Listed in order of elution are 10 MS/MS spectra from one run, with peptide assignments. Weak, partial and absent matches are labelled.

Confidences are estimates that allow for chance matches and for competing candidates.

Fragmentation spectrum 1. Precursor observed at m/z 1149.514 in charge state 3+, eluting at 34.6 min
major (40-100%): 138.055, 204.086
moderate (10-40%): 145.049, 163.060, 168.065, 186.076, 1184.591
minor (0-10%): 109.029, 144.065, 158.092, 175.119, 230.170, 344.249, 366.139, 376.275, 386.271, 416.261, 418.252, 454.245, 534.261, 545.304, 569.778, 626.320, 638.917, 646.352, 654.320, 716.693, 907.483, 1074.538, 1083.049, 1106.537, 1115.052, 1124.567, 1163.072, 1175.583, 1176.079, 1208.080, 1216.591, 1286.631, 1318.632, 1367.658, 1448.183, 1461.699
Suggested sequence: (+229.16)-RGTFTDC(+57.02)ALAN(+1216.42)M(+15.99)TEQIR at M+1
Reliability: very likely, 90%
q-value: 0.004
Assigned peaks: 138.055 [oxonium HexNAc fragment]; 144.065 [oxonium HexNAc fragment]; 158.092 [y1-NH3]; 168.065 [oxonium HexNAc-2H2O]; 175.119 [y1]; 186.076 [oxonium HexNAc-H2O]; 204.086 [oxonium HexNAc]; 230.170 [intact tag]; 366.139 [oxonium HexHexNAc]; 386.271 [b1]; 416.261 [y3]; 454.245 [b6^2]; 534.261 [b7^2]; 545.304 [y4]; 569.778 [b8^2]; 626.320 [b9^2]; 646.352 [y5]; 907.483 [b6]; 1115.052 [Y0^2]; 1216.591 [Y1^2]

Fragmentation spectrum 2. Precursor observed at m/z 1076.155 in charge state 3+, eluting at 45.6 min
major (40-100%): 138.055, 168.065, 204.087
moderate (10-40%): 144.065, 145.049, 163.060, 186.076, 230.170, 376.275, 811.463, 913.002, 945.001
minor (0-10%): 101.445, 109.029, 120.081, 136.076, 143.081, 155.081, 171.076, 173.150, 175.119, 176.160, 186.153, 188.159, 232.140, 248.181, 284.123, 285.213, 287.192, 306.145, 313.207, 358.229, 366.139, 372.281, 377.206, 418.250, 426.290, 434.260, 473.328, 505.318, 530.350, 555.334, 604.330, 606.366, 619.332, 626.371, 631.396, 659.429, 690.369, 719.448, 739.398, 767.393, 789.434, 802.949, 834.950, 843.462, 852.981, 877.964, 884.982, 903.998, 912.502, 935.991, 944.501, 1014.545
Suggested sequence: (+229.16)-M(+15.99)LEAYN(+1540.53)LTEK(+229.16)
Reliability: very likely, 90%
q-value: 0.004
Assigned peaks: 136.076 [imm Y]; 138.055 [oxonium HexNAc fragment]; 144.065 [oxonium HexNAc fragment]; 168.065 [oxonium HexNAc-2H2O]; 186.076 [oxonium HexNAc-H2O]; 204.087 [oxonium HexNAc]; 230.170 [intact tag]; 366.139 [oxonium HexHexNAc]; 376.275 [y1]; 377.206 [b1]; 426.290 [b2-CH4SO]; 505.318 [y2]; 555.334 [b3-CH4SO]; 606.366 [y3]; 619.332 [b3]; 626.371 [b4-CH4SO]; 690.369 [b4]; 719.448 [y4]; 789.434 [b5-CH4SO]; 843.462 [Y0^2]; 945.001 [Y1^2]

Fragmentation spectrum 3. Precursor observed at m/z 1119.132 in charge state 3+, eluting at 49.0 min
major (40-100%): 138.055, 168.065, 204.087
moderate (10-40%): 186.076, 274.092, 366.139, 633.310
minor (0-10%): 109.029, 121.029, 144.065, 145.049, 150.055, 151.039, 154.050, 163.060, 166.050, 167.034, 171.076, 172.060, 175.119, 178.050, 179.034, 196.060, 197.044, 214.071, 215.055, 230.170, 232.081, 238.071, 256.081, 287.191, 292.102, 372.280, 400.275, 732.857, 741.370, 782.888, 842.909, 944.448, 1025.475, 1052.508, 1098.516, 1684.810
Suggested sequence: (+229.16)-N(+1872.65)FTAADWGQSR at M+1
Reliability: very likely, 90%
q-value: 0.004
Assigned peaks: 138.055 [oxonium HexNAc fragment]; 144.065 [oxonium HexNAc fragment]; 168.065 [oxonium HexNAc-2H2O]; 175.119 [y1]; 186.076 [oxonium HexNAc-H2O]; 204.087 [oxonium HexNAc]; 230.170 [intact tag]; 274.092 [oxonium NeuAc-H2O]; 292.102 [oxonium NeuAc]; 366.139 [oxonium HexHexNAc]; 633.310 [y5]; 741.370 [Y0^2]; 842.909 [Y1^2]; 944.448 [Y2^2]; 1025.475 [Y3^2]; 1684.810 [Y1]

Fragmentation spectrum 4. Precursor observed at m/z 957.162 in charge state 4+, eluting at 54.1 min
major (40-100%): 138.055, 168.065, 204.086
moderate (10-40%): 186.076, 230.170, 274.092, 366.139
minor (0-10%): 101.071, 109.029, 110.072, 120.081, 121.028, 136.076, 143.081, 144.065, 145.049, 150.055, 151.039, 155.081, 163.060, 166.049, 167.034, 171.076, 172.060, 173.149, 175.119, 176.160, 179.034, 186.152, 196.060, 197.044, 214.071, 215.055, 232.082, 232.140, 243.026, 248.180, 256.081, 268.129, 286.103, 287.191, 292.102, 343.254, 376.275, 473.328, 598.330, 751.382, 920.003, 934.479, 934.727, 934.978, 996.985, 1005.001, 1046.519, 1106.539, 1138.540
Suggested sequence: unknown

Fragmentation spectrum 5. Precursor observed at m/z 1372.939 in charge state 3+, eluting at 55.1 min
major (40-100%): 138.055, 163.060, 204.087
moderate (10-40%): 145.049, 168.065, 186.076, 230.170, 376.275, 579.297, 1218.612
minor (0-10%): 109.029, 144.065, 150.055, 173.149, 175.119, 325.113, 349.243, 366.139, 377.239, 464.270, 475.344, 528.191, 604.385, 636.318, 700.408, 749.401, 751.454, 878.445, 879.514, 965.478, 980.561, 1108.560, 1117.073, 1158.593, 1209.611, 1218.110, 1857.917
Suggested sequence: (+229.16)-FSDGLESNSSTQFEVK(+229.16) carrying about 1882 Da of N-glycan of unsettled composition, taking the precursor as the M+2 isotope peak
Reliability: very likely, 90%
Assigned peaks: 138.055 [oxonium HexNAc fragment]; 144.065 [oxonium HexNAc fragment]; 168.065 [oxonium HexNAc-2H2O]; 186.076 [oxonium HexNAc-H2O]; 204.087 [oxonium HexNAc]; 230.170 [intact tag]; 349.243 [a1]; 366.139 [oxonium HexHexNAc]; 376.275 [y1]; 377.239 [b1]; 464.270 [b2]; 475.344 [y2]; 528.191 [oxonium Hex2HexNAc]; 579.297 [b3]; 604.385 [y3]; 636.318 [b4]; 749.401 [b5]; 751.454 [y4]; 878.445 [b6]; 879.514 [y5]; 965.478 [b7]; 980.561 [y6]; 1117.073 [Y0^2]; 1218.612 [Y1^2]

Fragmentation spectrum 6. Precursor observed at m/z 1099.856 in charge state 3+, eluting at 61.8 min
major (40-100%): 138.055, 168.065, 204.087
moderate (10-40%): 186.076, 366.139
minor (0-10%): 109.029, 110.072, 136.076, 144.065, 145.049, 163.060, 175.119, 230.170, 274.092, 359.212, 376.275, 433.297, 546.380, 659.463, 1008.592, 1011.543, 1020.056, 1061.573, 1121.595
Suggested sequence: (+229.16)-EAGN(+1257.45)ITTDGYEILGK(+229.16) at M+1
Reliability: very likely, 90%
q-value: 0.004
Assigned peaks: 136.076 [imm Y]; 138.055 [oxonium HexNAc fragment]; 144.065 [oxonium HexNAc fragment]; 168.065 [oxonium HexNAc-2H2O]; 186.076 [oxonium HexNAc-H2O]; 204.087 [oxonium HexNAc]; 230.170 [intact tag]; 359.212 [b1]; 366.139 [oxonium HexHexNAc]; 376.275 [y1]; 433.297 [y2]; 546.380 [y3]; 659.463 [y4]; 1008.592 [y7]; 1020.056 [Y0^2]; 1121.595 [Y1^2]

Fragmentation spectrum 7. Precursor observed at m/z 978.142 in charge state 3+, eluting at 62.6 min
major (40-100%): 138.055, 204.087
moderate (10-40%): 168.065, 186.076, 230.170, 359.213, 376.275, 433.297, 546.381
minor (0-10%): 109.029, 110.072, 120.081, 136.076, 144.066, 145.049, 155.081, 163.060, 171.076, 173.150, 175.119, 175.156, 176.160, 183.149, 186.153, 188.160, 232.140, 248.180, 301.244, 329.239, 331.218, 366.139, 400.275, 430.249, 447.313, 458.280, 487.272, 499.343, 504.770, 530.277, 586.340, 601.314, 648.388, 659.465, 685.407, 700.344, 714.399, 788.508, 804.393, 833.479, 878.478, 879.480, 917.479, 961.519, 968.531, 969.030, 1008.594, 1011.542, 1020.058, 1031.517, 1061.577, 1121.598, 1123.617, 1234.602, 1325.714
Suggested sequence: (+229.16)-EAGN(+892.32)ITTDGYEILGK(+229.16) at M+1
Reliability: very likely, 90%
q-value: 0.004
Assigned peaks: 136.076 [imm Y]; 138.055 [oxonium HexNAc fragment]; 144.066 [oxonium HexNAc fragment]; 168.065 [oxonium HexNAc-2H2O]; 186.076 [oxonium HexNAc-H2O]; 204.087 [oxonium HexNAc]; 230.170 [intact tag]; 331.218 [a1]; 359.213 [b1]; 366.139 [oxonium HexHexNAc]; 376.275 [y1]; 430.249 [b2]; 433.297 [y2]; 487.272 [b3]; 546.381 [y3]; 601.314 [b4]; 659.465 [y4]; 714.399 [b5]; 788.508 [y5]; 1008.594 [y7]; 1020.058 [Y0^2]; 1031.517 [b8]; 1121.598 [Y1^2]; 1123.617 [y8]; 1325.714 [y10]

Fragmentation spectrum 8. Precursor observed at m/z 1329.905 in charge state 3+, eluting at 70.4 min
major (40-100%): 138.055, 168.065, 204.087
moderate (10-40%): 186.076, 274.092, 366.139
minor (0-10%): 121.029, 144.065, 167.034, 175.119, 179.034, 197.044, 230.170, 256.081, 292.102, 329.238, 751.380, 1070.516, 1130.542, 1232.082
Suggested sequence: not identified

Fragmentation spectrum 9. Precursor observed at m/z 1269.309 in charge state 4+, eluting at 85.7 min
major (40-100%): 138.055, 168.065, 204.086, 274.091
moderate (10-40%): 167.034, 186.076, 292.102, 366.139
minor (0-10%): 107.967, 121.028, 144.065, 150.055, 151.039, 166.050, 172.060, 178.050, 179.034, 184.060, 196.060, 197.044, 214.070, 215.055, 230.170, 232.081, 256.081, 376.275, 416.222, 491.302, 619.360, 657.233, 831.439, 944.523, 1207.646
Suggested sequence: unassigned

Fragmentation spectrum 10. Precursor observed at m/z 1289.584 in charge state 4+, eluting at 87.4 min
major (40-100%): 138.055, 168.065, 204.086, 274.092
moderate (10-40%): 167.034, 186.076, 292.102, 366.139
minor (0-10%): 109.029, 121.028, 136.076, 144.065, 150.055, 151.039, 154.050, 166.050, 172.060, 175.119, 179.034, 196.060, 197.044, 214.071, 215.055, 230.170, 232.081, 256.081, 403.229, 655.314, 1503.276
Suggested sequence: no peptide assigned

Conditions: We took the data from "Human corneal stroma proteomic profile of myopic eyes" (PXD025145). Organism(s): Homo sapiens. Sample details: run type: fraction series; material: corneal stroma tissue (surgical lenticule); clinical group: myopia; tmt channels: low myopia (3 pools) and high myopia (3 pools); fraction: fraction 5. Proteins were proteolysed with trypsin. Precursors were fragmented using HCD; instrument: Q Exactive.